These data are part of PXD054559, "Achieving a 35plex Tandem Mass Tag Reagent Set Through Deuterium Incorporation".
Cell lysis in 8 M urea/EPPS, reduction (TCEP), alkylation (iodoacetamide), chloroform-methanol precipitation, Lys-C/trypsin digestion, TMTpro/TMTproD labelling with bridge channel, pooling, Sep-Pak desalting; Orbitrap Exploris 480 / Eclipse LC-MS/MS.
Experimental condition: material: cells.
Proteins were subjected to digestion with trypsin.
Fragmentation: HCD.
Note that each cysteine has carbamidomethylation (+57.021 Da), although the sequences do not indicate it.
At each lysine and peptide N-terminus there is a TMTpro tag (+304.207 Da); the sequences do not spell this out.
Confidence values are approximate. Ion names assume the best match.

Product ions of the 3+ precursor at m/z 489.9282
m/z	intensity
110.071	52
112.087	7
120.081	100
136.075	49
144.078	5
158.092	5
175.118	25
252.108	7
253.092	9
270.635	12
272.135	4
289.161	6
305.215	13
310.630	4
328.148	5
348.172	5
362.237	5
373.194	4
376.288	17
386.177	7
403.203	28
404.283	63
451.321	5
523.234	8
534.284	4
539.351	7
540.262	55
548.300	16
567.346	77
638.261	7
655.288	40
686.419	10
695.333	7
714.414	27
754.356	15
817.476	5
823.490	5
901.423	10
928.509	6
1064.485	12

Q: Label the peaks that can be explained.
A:
175.118	y1
289.161	y2
403.203	y3
540.262	y4
270.635	y4++
655.288	y5
328.148	y5++
754.356	y6
901.423	y7
1064.485	y8
404.283	b1
567.346	b2
714.414	b3
928.509	b5
158.092	y1-NH3
272.135	y2-NH3
386.177	y3-NH3
523.234	y4-NH3
638.261	y5-NH3
376.288	a1
539.351	a2
686.419	a3
252.108	int(HN)
253.092	int(DH)
110.071	imm. H
112.087	imm. R-NH3
120.081	imm. F
136.075	imm. Y
305.215	tag ion

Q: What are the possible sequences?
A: VYFVDHNNR (confidence 99%)

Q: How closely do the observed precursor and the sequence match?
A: Calc. m/z 489.9270, error +2.5 ppm.

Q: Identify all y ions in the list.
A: y1, y2, y3, y4, y5, y6, y7 and y8.

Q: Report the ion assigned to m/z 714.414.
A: That's b3 at m/z 714.414, in other words the first 3 residues (VYF), charge 1+.

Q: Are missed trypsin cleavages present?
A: Zero.